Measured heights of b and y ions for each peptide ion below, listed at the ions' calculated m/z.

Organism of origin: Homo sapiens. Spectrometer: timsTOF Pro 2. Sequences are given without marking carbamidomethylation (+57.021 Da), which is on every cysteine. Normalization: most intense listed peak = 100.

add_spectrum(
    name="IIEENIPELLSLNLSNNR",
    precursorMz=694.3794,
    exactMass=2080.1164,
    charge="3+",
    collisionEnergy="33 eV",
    mz=[289.162,403.205,485.261,490.237,599.304,603.321,685.375,712.388,717.364,809.440,830.448,917.480,938.483,1030.564,1051.567,1143.648,1251.683,1369.743],
    intensity=[54,28,27,100,70,89,43,28,97,56,24,49,63,67,12,39,55,23],
    label=["y2+","y3+","b4+","y4+","b5+","y5+","y12++","b6+","y6+","b7+","y7+","y8+","b8+","y9+","b9+","y10+","b11+","y12+"]
)

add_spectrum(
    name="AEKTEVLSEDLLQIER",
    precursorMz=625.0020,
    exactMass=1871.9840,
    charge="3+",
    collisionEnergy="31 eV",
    mz=[417.246,545.304,658.341,658.388,771.425,886.499,1015.542,1102.526,1102.574,1544.817],
    intensity=[37,77,92,100,15,58,32,65,20,15],
    label=["y3+","y4+","b6+","y5+","b7+","y7+","y8+","b10+","y9+","y13+"]
)

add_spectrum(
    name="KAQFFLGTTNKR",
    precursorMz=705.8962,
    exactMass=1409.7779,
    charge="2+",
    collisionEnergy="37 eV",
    mz=[303.214,328.198,475.266,518.305,619.352,622.335,676.374,735.419,789.458,936.526,1083.595,1211.653,1282.690],
    intensity=[100,76,23,24,12,26,28,33,52,46,43,34,45],
    label=["y2+","b3+","b4+","y4+","y5+","b5+","y6+","b6+","y7+","y8+","y9+","y10+","y11+"]
)

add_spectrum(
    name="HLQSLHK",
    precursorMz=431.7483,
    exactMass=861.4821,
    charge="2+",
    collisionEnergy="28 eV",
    mz=[251.150,284.172,379.209,397.256,466.241,484.288,579.325,612.346,725.430],
    intensity=[49,63,72,60,100,35,84,67,67],
    label=["b2+","y2+","b3+","y3+","b4+","y4+","b5+","y5+","y6+"]
)

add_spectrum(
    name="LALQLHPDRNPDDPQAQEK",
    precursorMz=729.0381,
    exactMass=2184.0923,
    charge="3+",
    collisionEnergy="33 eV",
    mz=[276.155,298.213,350.685,404.214,426.271,475.251,514.238,522.801,539.355,579.823,628.349,649.310,676.414,685.862,700.362,706.824,743.376,755.350,815.389,823.880,855.932,880.422,888.494,944.451,955.479,1000.993,1020.001,1036.511,1044.595,1141.512,1158.638,1297.613,1485.745],
    intensity=[43,56,23,46,76,9,42,53,16,39,21,39,10,67,100,45,22,80,33,48,41,8,19,21,34,66,25,31,10,27,60,20,32],
    label=["y2+","b3+","y6++","y3+","b4+","y4+","y9++","b9++","b5+","b10++","b11++","y11++","b6+","b12++","y6+","y12++","b13++","y13++","y7+","y14++","b15++","y15++","b8+","y16++","b17++","y17++","b18++","y18++","b9+","y10+","b10+","y11+","b13+"]
)

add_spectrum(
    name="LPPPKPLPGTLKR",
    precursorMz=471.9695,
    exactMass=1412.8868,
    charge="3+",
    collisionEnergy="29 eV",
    mz=[517.346,533.345,553.856,574.367,602.382,650.909,671.420,881.557,1009.652,1106.704],
    intensity=[100,14,82,13,64,82,37,33,13,25],
    label=["y4+","b5+","y10++","y5+","y11++","y12++","y6+","y8+","y9+","y10+"]
)

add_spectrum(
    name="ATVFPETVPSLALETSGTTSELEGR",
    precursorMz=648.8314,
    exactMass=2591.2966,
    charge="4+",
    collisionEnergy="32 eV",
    mz=[603.310,633.794,690.336,690.342,923.973],
    intensity=[47,58,41,100,29],
    label=["y5+","y12++","y13++","y6+","y18++"]
)

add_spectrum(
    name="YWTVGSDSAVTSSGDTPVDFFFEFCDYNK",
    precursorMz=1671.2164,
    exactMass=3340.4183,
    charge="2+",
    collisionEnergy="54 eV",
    mz=[846.345,896.378,967.416,975.388,1066.484,1122.456,1614.692],
    intensity=[52,22,48,100,61,43,26],
    label=["y6+","b8+","b9+","y7+","b10+","y8+","b16+"]
)

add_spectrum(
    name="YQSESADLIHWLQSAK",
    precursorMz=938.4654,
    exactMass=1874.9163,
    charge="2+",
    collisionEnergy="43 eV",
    mz=[292.129,305.182,379.161,433.241,546.325,732.404,781.300,869.463,894.384,982.547,1007.468,1095.631,1144.527,1281.695,1368.727,1497.770,1571.749,1584.802],
    intensity=[86,31,14,14,61,60,39,14,21,70,67,14,16,100,36,59,37,46],
    label=["b2+","y3+","b3+","y4+","y5+","y6+","b7+","y7+","b8+","y8+","b9+","y9+","b10+","y11+","y12+","y13+","b13+","y14+"]
)

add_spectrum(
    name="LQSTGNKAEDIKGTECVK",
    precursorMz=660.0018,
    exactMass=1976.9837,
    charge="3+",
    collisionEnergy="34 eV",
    mz=[406.212,411.213,467.755,522.751,535.254,689.356,693.324,746.377,825.412,868.928,1044.496],
    intensity=[100,91,42,53,91,44,72,16,42,16,16],
    label=["y3+","y7++","y8++","b10++","y4+","y12++","y6+","y13++","y15++","y16++","b10+"]
)

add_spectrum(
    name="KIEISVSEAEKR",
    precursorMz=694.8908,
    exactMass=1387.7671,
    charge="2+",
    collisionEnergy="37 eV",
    mz=[242.186,303.214,484.313,571.345,632.336,719.368,818.437,886.488,905.469,1018.553,1147.595,1214.663,1260.679],
    intensity=[51,69,27,21,36,42,10,34,100,27,61,52,42],
    label=["b2+","y2+","b4+","b5+","y5+","y6+","y7+","b8+","y8+","y9+","y10+","b11+","y11+"]
)

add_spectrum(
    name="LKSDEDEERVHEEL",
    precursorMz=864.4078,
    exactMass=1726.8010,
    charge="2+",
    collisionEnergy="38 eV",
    mz=[390.187,444.245,527.246,626.314,688.315,782.416,817.357,946.400,1040.501,1201.570,1284.570,1338.628,1399.597,1486.629],
    intensity=[54,73,81,42,13,35,40,35,15,28,35,14,28,100],
    label=["y3+","b4+","y4+","y5+","b6+","y6+","b7+","b8+","y8+","b10+","y10+","b11+","y11+","y12+"]
)

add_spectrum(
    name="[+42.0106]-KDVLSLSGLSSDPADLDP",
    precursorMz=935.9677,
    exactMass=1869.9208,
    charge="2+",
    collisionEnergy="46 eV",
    mz=[385.208,459.209,530.246,627.298,742.325,1042.578,1412.727],
    intensity=[78,46,100,43,91,35,12],
    label=["b3+","y4+","y5+","y6+","y7+","b10+","b14+"]
)